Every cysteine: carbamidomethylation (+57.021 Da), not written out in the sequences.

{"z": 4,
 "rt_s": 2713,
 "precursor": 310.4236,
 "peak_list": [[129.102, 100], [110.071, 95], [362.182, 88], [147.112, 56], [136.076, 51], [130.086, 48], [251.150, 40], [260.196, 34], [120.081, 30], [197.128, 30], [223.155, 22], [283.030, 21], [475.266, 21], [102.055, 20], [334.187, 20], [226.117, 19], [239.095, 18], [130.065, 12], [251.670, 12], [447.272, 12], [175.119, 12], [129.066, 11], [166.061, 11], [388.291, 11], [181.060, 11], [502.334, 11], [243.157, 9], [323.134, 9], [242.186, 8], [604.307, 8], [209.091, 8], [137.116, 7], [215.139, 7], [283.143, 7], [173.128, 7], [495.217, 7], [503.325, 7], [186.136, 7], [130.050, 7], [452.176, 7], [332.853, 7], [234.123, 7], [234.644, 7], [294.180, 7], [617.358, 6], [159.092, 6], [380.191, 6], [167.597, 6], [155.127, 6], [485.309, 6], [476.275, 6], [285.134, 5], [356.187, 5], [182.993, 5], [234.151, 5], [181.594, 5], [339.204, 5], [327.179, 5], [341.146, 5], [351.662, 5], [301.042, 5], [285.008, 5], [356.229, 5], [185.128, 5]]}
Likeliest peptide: EIHLEN[Deamidated]NKLK
Confidence in the match: probable
Also possible: EIHLENN[Deamidated]KLK [unlikely]
Chemical formula: C54H91N15O18; Mass error: -1.1 ppm; Cleavages seen: 7 of 9
Annotated peaks, assuming the first:
* 102.055 = a1
* 110.071 = H immonium
* 129.102 = y1-H2O
* 130.086 = y1-NH3
* 147.112 = y1
* 181.594 = b3-H2O++
* 186.136 = y3-NH3++
* 215.139 = a2
* 223.155 = internal-IH-CO
* 242.186 = y2-H2O
* 243.157 = y4-NH3++
* 251.150 = internal-IH
* 251.670 = y4++
* 260.196 = y2
* 332.853 = y8+++
* 356.229 = internal-NKL
* 362.182 = b3-H2O
* 380.191 = b3
* 388.291 = y3
* 475.266 = b4-H2O
* 485.309 = y4-NH3
* 495.217 = internal-HLEN[Deamidated]
* 502.334 = y4
* 604.307 = b5-H2O
* 617.358 = y5

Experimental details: Species: Homo sapiens. Sample conditions: material: breast tumour tissue (FFPE) spiked with super-SILAC mix. enzyme=trypsin. Precursors were fragmented using HCD.